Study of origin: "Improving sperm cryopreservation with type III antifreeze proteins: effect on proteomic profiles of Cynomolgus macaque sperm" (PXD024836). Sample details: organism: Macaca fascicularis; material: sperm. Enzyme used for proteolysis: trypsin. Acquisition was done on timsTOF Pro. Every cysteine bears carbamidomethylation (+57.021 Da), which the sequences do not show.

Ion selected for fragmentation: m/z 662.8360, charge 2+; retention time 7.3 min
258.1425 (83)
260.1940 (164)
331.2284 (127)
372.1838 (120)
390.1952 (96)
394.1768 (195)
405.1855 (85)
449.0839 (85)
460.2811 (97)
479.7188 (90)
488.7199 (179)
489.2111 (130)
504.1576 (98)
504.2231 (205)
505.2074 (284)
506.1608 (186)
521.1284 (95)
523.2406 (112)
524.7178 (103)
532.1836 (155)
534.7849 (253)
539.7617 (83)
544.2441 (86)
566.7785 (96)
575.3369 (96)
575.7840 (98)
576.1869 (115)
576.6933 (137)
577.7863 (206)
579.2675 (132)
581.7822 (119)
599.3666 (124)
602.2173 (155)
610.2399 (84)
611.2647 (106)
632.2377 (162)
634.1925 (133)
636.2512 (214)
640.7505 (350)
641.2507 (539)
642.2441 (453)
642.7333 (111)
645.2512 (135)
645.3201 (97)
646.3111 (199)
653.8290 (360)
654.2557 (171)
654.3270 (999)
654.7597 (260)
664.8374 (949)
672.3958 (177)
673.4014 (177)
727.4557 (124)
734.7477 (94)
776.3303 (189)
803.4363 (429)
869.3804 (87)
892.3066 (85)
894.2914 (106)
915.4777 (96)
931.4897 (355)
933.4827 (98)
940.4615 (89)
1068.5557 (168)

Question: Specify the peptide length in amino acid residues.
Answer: It contains 11 residues.

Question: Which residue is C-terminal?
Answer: K, that is, lysine.

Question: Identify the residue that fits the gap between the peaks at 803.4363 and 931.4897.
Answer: The spacing of 128.0534 matches glutamine (Q), whose residue mass is 128.0586.

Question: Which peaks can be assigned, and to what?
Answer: 260.1940 is y2, 331.2284 is y3, 394.1768 is b3, 488.7199 is b8-H2O^2, 489.2111 is b8-NH3^2, 504.2231 is b4-H2O, 505.2074 is b4-NH3, 534.7849 is y9^2, 636.2512 is b5-NH3, 653.8290 is precursor-H2O^2, 654.3270 is precursor-NH3^2, 672.3958 is y6, 803.4363 is y7, 931.4897 is y8, 1068.5557 is y9

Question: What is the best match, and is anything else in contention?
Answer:
- QQHQMVNQALK [99%]

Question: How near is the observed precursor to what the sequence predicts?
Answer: Calc. m/z 662.8432, error -10.8 ppm.

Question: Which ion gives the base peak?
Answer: The identity of the m/z 654.3270 peak is precursor-NH3^2: the whole peptide after loss of ammonia.